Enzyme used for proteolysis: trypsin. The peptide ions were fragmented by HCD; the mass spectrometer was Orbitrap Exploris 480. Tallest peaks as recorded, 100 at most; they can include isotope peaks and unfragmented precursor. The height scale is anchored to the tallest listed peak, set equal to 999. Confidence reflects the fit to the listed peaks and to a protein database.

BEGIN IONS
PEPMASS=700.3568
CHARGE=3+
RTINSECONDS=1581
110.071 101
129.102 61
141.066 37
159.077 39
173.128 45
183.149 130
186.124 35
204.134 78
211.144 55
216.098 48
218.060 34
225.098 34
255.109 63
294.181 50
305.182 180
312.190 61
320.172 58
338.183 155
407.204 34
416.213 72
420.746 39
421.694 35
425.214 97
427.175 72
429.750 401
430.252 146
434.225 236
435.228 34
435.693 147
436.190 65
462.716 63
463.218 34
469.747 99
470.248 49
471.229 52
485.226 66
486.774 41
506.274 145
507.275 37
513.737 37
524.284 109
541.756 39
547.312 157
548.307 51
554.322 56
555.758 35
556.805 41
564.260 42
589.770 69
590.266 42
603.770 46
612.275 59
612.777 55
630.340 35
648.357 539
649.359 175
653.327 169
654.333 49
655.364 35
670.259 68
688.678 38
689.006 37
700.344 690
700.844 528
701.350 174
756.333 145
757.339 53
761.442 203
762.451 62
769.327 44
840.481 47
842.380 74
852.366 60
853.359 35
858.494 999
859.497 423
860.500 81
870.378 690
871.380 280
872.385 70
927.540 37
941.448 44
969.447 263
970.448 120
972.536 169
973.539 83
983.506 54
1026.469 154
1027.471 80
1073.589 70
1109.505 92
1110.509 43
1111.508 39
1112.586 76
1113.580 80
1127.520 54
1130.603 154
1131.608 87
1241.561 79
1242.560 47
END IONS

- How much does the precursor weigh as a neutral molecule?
  2098.049 Da, found by subtracting 1.00728 from the m/z and multiplying the difference by 3.

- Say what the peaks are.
  858.494 y_8 | 870.378 b_8 | 648.357 y_6 | 859.497 y_8 M+1 | 429.750 y_8^2 | 871.380 b_8 M+1 | 969.447 b_9 | 434.225 y_4 | 761.442 y_7 | 305.182 y_3 | 649.359 y_6 M+1 | 653.327 b_6 | 972.536 y_9 | 547.312 y_5 | 338.183 b_3 | 1130.603 y_11 | 1026.469 b_10 | 435.693 b_8^2 | 430.252 y_8^2 M+1 | 506.274 b_5-H2O | 756.333 b_7 | 183.149 int PI-CO | 970.448 b_9 M+1 | 524.284 b_5 | 110.071 immonium H | 425.214 b_4 | 1109.505 b_11-H2O | 1131.608 y_11 M+1 | 973.539 y_9 M+1 | 860.500 y_8 M+2 | 1027.471 b_10 M+1 | 1113.580 y_11-NH3 | 1241.561 b_12 | 204.134 y_2 | 1112.586 y_11-H2O | 842.380 a_8 | 427.175 b_8-NH3^2 | 416.213 y_4-H2O | 1073.589 y_10 | 872.385 b_8 M+2 | 485.226 b_9^2 | 436.190 b_8^2 M+1 | 762.451 y_7 M+1 | 129.102 y_1-H2O | 312.190 int PIT | 852.366 b_8-H2O | 612.275 b_12-H2O^2 | 320.172 b_3-H2O | 554.322 int PITIE | 211.144 int PI | 612.777 b_12-H2O^2 M+1 | 1127.520 b_11 | 757.339 b_7 M+1 | 294.181 int PIT-H2O | 654.333 b_6 M+1 | 216.098 int TN | 840.481 y_8-H2O | 1242.560 b_12 M+1 | 173.128 a_2 | 941.448 y_18-NH3^2 | 1110.509 b_11-H2O M+1 | 564.260 b_11^2 | 486.774 y_9^2 | 556.805 y_11-H2O^2 | 159.077 int GT | 1111.508 b_11-H2O M+2 | 420.746 y_8-H2O^2 | 513.737 b_10^2 | 141.066 int GT-H2O | 507.275 b_5-H2O M+1 | 186.124 y_2-H2O | 655.364 int PITIET | 853.359 b_8-NH3 | 407.204 b_4-H2O | 435.228 y_4 M+1 | 225.098 int HS | 218.060 int CN

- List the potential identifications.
  SIHSVECNVGTNPITIETGK
Assignment confidence: firm